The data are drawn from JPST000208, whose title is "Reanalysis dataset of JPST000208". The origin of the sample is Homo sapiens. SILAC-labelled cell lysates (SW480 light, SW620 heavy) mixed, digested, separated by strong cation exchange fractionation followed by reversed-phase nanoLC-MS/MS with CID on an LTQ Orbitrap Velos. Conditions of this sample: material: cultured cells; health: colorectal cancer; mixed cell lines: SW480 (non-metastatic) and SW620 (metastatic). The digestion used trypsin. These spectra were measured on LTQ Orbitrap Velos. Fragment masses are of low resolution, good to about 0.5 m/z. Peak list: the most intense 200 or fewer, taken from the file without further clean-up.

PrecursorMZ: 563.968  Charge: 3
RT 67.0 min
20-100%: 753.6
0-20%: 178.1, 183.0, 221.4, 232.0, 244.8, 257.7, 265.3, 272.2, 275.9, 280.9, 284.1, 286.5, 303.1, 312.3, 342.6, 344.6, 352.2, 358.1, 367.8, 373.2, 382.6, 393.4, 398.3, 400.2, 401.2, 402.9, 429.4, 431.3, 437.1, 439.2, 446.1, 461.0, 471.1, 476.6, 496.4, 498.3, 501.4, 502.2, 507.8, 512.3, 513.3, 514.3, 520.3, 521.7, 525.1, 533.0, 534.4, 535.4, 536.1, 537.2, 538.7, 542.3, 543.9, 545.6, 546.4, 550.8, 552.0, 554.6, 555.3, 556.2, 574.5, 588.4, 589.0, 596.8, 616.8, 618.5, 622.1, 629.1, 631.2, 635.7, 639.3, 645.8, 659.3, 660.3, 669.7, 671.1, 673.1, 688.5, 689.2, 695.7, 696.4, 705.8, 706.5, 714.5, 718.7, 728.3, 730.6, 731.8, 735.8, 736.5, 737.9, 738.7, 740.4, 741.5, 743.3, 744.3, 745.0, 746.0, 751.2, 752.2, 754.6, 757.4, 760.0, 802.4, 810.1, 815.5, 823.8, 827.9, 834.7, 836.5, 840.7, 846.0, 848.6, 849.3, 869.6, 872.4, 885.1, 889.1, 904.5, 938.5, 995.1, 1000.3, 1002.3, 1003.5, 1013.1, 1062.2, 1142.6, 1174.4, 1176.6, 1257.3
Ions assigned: y2 +QR = 303.1, y7 = 872.4, y8(2+) +E = 501.4, y10(2+) +LF = 631.2, y12(2+) +DE = 753.6, b5 = 542.3
ID: ALDELFEAIEQKQR 0.99
Modified residues: none
Explained intensity: 41%
Species: Homo sapiens
Observed mass: 1688.882 Da